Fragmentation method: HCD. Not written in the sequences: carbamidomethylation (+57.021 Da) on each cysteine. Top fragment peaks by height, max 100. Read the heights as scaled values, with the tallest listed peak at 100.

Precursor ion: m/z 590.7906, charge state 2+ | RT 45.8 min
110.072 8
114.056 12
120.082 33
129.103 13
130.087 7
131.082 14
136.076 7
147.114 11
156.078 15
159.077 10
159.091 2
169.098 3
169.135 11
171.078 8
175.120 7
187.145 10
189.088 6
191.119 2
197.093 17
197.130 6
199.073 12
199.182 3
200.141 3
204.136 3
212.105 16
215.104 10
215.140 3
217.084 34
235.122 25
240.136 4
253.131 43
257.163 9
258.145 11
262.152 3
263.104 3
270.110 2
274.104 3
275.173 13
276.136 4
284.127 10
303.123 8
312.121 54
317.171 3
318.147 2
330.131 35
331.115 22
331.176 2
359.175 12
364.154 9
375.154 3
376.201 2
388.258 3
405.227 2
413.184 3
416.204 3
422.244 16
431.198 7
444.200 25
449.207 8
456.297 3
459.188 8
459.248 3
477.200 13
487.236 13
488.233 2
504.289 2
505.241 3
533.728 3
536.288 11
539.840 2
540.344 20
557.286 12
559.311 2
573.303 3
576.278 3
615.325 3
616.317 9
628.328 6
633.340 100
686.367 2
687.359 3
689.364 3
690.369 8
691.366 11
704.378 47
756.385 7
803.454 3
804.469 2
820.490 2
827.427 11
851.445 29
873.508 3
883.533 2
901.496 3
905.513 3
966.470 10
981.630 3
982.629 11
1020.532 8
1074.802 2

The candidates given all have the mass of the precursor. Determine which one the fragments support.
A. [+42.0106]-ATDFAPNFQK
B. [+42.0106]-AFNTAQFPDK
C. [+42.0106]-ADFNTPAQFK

Best fit: A

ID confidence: 0.99
Peak assignments: y5 at 633.340, b3-18 at 312.121, y6 at 704.378, b3 at 330.131, internal TD at 217.084, imm(F) at 120.082, y7 at 851.445, b2-18 at 197.093, y3 at 422.244, internal PN at 212.105, y1-18 at 129.103, y2 at 275.173, b4 at 477.200, internal PNFQ at 487.236, internal PNF at 359.175, b1 at 114.056, internal TD-18 at 199.073, y1 at 147.114, y2-17 at 258.145, y4 at 536.288, y8 at 966.470, b2 at 215.104, y5-17 at 616.317, y2-18 at 257.163, internal TDF at 364.154, b4-18 at 459.188, a4 at 449.207, internal DFAP at 431.198, y1-17 at 130.087, internal TD-28 at 189.088, internal FQ at 276.136, internal DF at 263.104, y5^2 at 317.171, internal AP at 169.098